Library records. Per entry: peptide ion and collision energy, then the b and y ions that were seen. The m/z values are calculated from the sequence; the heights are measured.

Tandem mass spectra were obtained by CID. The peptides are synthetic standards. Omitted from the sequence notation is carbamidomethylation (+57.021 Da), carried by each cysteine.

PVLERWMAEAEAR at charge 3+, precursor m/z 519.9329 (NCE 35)
175.119 2 y1
188.103 1 y3(2+)
197.128 10 b2
223.622 1 y4(2+)
246.156 12 y2
288.143 1 y5(2+)
298.182 1 b5(2+)
310.213 2 b3
323.661 1 y6(2+)
375.199 3 y3
389.182 1 y7(2+)
391.221 3 b6(2+)
439.255 1 b4
446.236 8 y4
456.742 4 b7(2+)
482.221 1 y8(2+)
492.260 11 b8(2+)
556.781 7 b9(2+)
560.272 6 y9(2+)
575.278 7 y5
592.300 6 b10(2+)
595.356 2 b5
624.793 20 y10(2+)
646.315 11 y6
656.821 10 b11(2+)
681.335 100 y11(2+)
692.340 1 b12(2+)
730.869 35 y12(2+)
777.356 2 y7
781.436 2 b6
912.476 2 b7
963.435 1 y8
983.513 1 b8
1112.556 1 b9
1119.536 1 y9
1183.593 1 b10
1312.635 1 b11

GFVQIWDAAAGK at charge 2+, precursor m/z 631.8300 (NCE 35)
204.134 5 y2
205.097 6 b2
266.640 1 y6(2+)
275.171 10 y3
304.166 12 b3
346.208 8 y4
359.680 1 y7(2+)
416.222 1 y8(2+)
417.246 10 y5
432.224 8 b4
480.251 9 y9(2+)
529.785 24 y10(2+)
532.273 24 y6
545.308 44 b5
603.319 8 y11(2+)
718.352 100 y7
731.388 15 b6
831.436 45 y8
846.414 6 b7
917.452 6 b8
959.495 33 y9
988.489 13 b9
1058.563 4 y10
1059.526 16 b10
1116.547 2 b11
1205.631 1 y11

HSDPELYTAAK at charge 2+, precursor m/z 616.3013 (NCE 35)
218.150 3 y2
225.098 16 b2
277.153 1 y5(2+)
283.614 1 b5(2+)
289.187 3 y3
333.695 1 y6(2+)
340.125 30 b3
340.156 30 b6(2+)
390.235 7 y4
398.216 1 y7(2+)
421.688 1 b7(2+)
437.178 1 b4
504.256 1 y9(2+)
507.730 1 b9(2+)
543.249 1 b10(2+)
547.772 1 y10(2+)
553.298 6 y5
566.221 5 b5
666.382 7 y6
679.305 7 b6
795.425 1 y7
842.368 6 b7
892.477 100 y8
943.416 3 b8
1007.504 43 y9
1014.453 6 b9
1085.490 12 b10
1094.536 36 y10

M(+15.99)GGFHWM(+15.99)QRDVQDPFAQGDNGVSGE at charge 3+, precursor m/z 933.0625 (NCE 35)
262.086 1 b3
292.114 2 y3
391.182 3 y4
409.154 2 b4
440.167 3 b7(2+)
448.204 2 y5
504.197 3 b8(2+)
546.213 3 b5
562.247 6 y6
582.247 5 b9(2+)
677.274 6 y7
689.295 11 b11(2+)
732.292 5 b6
734.295 21 y8
753.324 36 b12(2+)
810.838 100 b13(2+)
859.364 38 b14(2+)
862.354 26 y9
879.328 15 b7
895.901 22 y17(2+)
968.417 45 b16(2+)
1007.386 3 b8
1033.448 17 y19(2+)
1060.957 9 b18(2+)
1080.459 6 y11
1126.487 8 y20(2+)
1163.487 3 b9
1177.512 21 y12
1195.017 3 y21(2+)
1204.003 7 b21(2+)
1268.551 4 y22(2+)
1278.514 3 b10
1292.539 12 y13
1297.053 3 b23(2+)
1297.062 3 y23(2+)
1377.583 2 b11
1505.641 1 b12
1519.666 3 y15
1620.668 8 b13

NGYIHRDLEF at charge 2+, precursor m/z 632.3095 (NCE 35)
293.143 1 b5(2+)
295.129 2 y2
335.135 19 b3
340.174 1 y5(2+)
371.193 1 b6(2+)
408.213 2 y3
408.704 2 y6(2+)
428.707 7 b7(2+)
448.219 3 b4
465.246 3 y7(2+)
485.249 18 b8(2+)
523.240 3 y4
546.777 9 y8(2+)
549.770 100 b9(2+)
575.288 15 y9(2+)
585.278 8 b5
679.341 14 y5
741.379 4 b6
816.400 27 y6
856.406 4 b7
929.484 18 y7
969.490 9 b8
1092.547 1 y8
1098.533 2 b9
1149.569 1 y9

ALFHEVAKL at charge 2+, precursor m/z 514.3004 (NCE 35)
185.128 7 b2
235.132 1 b4(2+)
260.197 14 y2
280.176 1 y5(2+)
331.234 10 y3
332.197 4 b3
348.706 12 y6(2+)
349.187 12 b6(2+)
384.706 1 b7(2+)
422.240 88 y7(2+)
430.302 9 y4
448.753 30 b8(2+)
469.256 10 b4
478.782 11 y8(2+)
559.345 18 y5
598.298 13 b5
696.404 32 y6
697.367 42 b6
768.404 100 b7
843.472 25 y7
896.499 10 b8
956.556 1 y8

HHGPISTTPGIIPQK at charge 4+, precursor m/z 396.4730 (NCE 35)
138.066 1 b2(2+)
138.089 1 y2(2+)
147.113 4 y1
181.433 1 b5(3+)
186.616 4 y3(2+)
210.443 1 b6(3+)
215.103 2 b4(2+)
243.158 9 y4(2+)
244.126 1 b7(3+)
271.645 8 b5(2+)
275.125 3 b2
275.171 3 y2
277.808 2 b8(3+)
299.700 4 y5(2+)
310.159 4 b9(3+)
315.161 4 b6(2+)
328.211 2 y6(2+)
329.167 8 b10(3+)
332.147 3 b3
365.685 4 b7(2+)
366.861 21 b11(3+)
372.224 63 y3
376.737 63 y7(2+)
404.556 17 b12(3+)
416.209 27 b8(2+)
427.261 2 y8(2+)
429.199 1 b4
436.907 1 b13(3+)
464.735 2 b9(2+)
477.785 2 y9(2+)
479.593 8 b14(3+)
485.308 21 y4
493.246 26 b10(2+)
521.301 3 y10(2+)
542.283 4 b5
549.788 100 b11(2+)
598.392 5 y5
606.330 6 b12(2+)
629.315 1 b6
655.414 5 y6
723.409 1 y14(2+)
730.363 1 b7
752.466 3 y7
831.411 1 b8
928.464 1 b9
985.485 1 b10
1098.569 1 b11

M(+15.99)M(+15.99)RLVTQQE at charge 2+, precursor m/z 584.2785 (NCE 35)
276.119 23 y2
295.078 2 b2
332.169 1 b5(2+)
382.693 2 b6(2+)
404.178 9 y3
446.723 9 b7(2+)
451.179 5 b3
505.225 51 y4
510.752 98 b8(2+)
510.761 98 y8(2+)
564.263 12 b4
604.294 6 y5
663.332 100 b5
717.378 4 y6
764.379 32 b6
873.479 3 y7
892.438 45 b7
1020.497 4 b8
1020.514 4 y8

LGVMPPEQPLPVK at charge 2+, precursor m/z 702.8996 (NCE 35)
246.181 1 y2
270.181 12 b3
341.218 1 y6(2+)
343.234 4 y3
401.222 13 b4
454.266 1 y8(2+)
456.318 1 y4
498.274 2 b5
502.792 74 y9(2+)
553.371 4 y5
568.313 23 y10(2+)
595.327 1 b6
617.847 1 y11(2+)
646.358 1 y12(2+)
681.429 1 y6
724.370 2 b7
810.472 1 y7
852.428 4 b8
907.525 8 y8
949.481 1 b9
1004.578 100 y9
1062.565 7 b10
1135.618 4 y10
1159.618 1 b11
1234.686 1 y11
1258.686 2 b12
1291.708 1 y12

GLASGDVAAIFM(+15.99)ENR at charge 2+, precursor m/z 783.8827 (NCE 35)
242.150 1 b3
289.162 3 y2
329.182 1 b4
386.203 2 b5
418.204 8 y3
484.237 3 y8(2+)
501.230 10 b6
565.240 26 y4
591.285 1 y10(2+)
600.299 25 b7
619.795 2 y11(2+)
663.311 12 y12(2+)
671.336 30 b8
698.830 14 y13(2+)
712.308 100 y5
742.373 32 b9
755.372 9 y14(2+)
825.392 51 y6
855.457 56 b10
896.429 59 y7
967.467 67 y8
1002.525 18 b11
1066.535 13 y9
1149.561 9 b12
1181.562 7 y10
1238.583 12 y11
1278.604 8 b13
1325.615 5 y12
1392.646 5 b14
1396.653 1 y13

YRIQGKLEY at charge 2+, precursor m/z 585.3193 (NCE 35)
182.081 3 y1
276.655 1 y4(2+)
281.161 1 b4(2+)
309.672 1 b5(2+)
311.124 3 y2
320.172 9 b2
369.195 1 y6(2+)
373.719 3 b6(2+)
424.208 5 y3
430.261 20 b7(2+)
433.256 6 b3
494.782 100 b8(2+)
503.788 37 y8(2+)
552.303 3 y4
561.314 32 b4
609.324 10 y5
618.336 11 b5
737.383 1 y6
746.431 57 b6
850.467 6 y7
859.515 49 b7
988.557 3 b8
1006.568 1 y8

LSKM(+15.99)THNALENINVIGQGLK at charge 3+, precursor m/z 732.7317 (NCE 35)
223.142 1 y4(2+)
260.197 2 y2
289.154 1 b5(2+)
308.195 1 y6(2+)
317.218 6 y3
329.218 1 b3
414.705 3 b7(2+)
414.751 3 y8(2+)
445.277 5 y4
450.224 9 b8(2+)
471.293 9 y9(2+)
476.254 1 b4
502.298 27 y5
506.766 12 b9(2+)
528.314 5 y10(2+)
571.287 23 b10(2+)
577.301 5 b5
592.835 5 y11(2+)
615.382 49 y6
628.309 42 b11(2+)
649.377 5 y12(2+)
684.851 100 b12(2+)
684.896 100 y13(2+)
714.360 67 b6
714.451 67 y7
741.872 6 b13(2+)
741.917 6 y14(2+)
791.406 46 b14(2+)
810.447 12 y15(2+)
828.403 83 b7
828.494 83 y8
847.948 23 b15(2+)
860.971 5 y16(2+)
876.459 7 b16(2+)
899.440 4 b8
941.578 14 y9
968.999 7 b18(2+)
998.536 7 y18(2+)
1012.524 6 b9
1025.541 30 b19(2+)
1042.052 3 y19(2+)
1055.621 20 y10
1141.567 6 b10
1184.663 11 y11
1255.610 1 b11
1297.747 3 y12
1368.694 2 b12
1368.785 2 y13
1482.737 1 b13
1482.828 1 y14

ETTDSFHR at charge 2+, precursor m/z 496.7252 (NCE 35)
175.119 68 y1
231.098 13 b2
273.643 13 y4(2+)
312.178 52 y2
331.156 9 y5(2+)
332.145 10 b3
381.680 49 y6(2+)
432.204 100 y7(2+)
447.172 41 b4
459.246 25 y3
534.204 7 b5
546.278 58 y4
661.305 34 y5
681.273 23 b6
762.353 34 y6
818.332 30 b7
863.401 8 y7

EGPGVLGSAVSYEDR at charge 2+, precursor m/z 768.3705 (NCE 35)
284.124 1 b3
290.146 3 y2
341.146 1 b4
419.188 5 y3
420.198 1 y7(2+)
440.214 10 b5
492.225 1 y9(2+)
548.767 1 y10(2+)
553.298 12 b6
582.252 12 y4
598.301 1 y11(2+)
610.320 3 b7
669.284 45 y5
675.338 46 y13(2+)
697.352 3 b8
703.849 2 y14(2+)
768.352 1 y6
768.389 1 b9
839.389 18 y7
867.457 11 b10
926.421 19 y8
954.489 3 b11
983.443 100 y9
1096.527 85 y10
1117.552 1 b12
1195.595 3 y11
1246.595 2 b13
1252.617 1 y12
1349.670 1 y13
1361.622 2 b14
1406.691 1 y14